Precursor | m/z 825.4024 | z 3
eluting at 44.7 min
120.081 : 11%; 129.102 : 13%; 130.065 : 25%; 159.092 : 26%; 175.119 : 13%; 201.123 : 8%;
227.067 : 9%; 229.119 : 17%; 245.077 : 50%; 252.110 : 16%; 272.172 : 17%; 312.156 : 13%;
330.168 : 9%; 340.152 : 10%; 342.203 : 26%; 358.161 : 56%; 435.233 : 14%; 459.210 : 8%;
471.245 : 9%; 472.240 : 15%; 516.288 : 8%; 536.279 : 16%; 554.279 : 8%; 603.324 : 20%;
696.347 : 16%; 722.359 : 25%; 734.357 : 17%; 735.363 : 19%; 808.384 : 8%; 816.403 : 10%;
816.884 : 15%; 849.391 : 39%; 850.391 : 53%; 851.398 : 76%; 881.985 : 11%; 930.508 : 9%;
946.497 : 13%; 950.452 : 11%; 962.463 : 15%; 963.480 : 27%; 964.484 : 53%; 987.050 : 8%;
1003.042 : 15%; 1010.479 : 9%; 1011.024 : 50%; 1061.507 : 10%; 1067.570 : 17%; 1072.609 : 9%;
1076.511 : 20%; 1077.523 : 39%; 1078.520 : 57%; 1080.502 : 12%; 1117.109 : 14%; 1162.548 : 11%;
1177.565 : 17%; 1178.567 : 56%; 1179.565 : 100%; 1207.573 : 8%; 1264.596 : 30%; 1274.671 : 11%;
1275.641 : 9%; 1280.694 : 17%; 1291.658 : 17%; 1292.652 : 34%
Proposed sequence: NHPSIFQWSIGNEIEWTYPR (0.98)
Mods: none; Elemental formula: C115H160N30O32; Theoretical neutral mass: 2473.1815 Da; Precursor error: +1.6 ppm; Intensity explained: 29%; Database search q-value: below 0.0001; From protein: Beta-galactosidase (Celly_0405, F0RIB4); Position in protein: 416-435; Neutral mass: 2473.185 Da
Explained peaks:
851.398  y6
964.484  y7
1264.596  y10
963.480  y15^2
159.092  imm(W)
722.359  y5
1076.511  y8-NH3
272.172  y2
696.347  b6
536.279  y4
252.110  b2
816.884  y13-H2O^2
435.233  y3
175.119  y1
1080.502  b9-NH3
120.081  imm(F)
1010.479  b8
1207.573  y9

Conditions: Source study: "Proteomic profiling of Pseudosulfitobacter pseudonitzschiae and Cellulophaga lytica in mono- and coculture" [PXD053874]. The study's record names Cellulophaga lytica and Pseudosulfitobacter pseudonitzschiae. Experimental condition: material: cells from agar colonies; medium: RMAR agar (1.2% agar). Digestion: trypsin. The instrument was Orbitrap Exploris 480, and the fragmentation method was HCD.